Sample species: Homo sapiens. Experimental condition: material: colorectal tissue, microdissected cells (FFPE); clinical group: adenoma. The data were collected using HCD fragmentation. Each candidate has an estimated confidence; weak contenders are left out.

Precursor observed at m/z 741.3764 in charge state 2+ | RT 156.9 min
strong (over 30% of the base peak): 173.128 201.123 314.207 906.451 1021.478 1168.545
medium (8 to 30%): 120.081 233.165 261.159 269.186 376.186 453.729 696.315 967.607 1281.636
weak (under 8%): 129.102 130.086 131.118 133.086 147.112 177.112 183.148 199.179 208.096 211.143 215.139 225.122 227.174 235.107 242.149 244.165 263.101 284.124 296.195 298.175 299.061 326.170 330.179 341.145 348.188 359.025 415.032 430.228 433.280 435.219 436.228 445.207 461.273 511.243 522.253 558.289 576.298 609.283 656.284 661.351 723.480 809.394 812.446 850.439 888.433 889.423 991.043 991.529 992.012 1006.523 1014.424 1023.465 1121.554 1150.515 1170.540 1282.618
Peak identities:
| m/z | ion |
|---|---|
| 147.112 | y(1) +K |
| 261.159 | y(2) +N |
| 348.188 | y(3) +S |
| 435.219 | y(4) +S |
| 522.253 | y(5) +S |
| 609.283 | y(6) +S |
| 696.315 | y(7) +S |
| 809.394 | y(8) +L |
| 906.451 | y(9) +P |
| 453.729 | y(9)++ |
| 1021.478 | y(10) +D |
| 511.243 | y(10)++ |
| 1168.545 | y(11) +F |
| 1281.636 | y(12) +L |
| 201.123 | b(2) +SL |
| 314.207 | b(3) +L |
| 461.273 | b(4) +F |
| 576.298 | b(5) +D |
| 129.102 | y(1)-H2O |
| 130.086 | y(1)-NH3 |
| 330.179 | y(3)-H2O |
| 888.433 | y(9)-H2O |
| 889.423 | y(9)-NH3 |
| 296.195 | b(3)-H2O |
| 558.289 | b(5)-H2O |
| 173.128 | a(2) |
| 433.280 | a(4) |
| 183.148 | internal PL-CO |
| 199.179 | internal LL-CO |
| 211.143 | internal PL |
| 227.174 | internal LL |
| 235.107 | internal FD-CO |
| 263.101 | internal FD |
| 298.175 | internal PLS |
| 326.170 | internal DPL |
| 376.186 | internal LFD |
| 120.081 | imm. F |
Candidate: SLLFDPLSSSSSNK
Certainty: confident
Other possibilities: nothing close
Elemental formula: C64H104N16O24; Calculated monoisotopic mass: 1480.7409 Da; Precursor mass error: -1.8 ppm; Intensity explained: 82%; Species: Homo sapiens; Observed mass: 1480.738 Da; Order taken from the database: S1-L2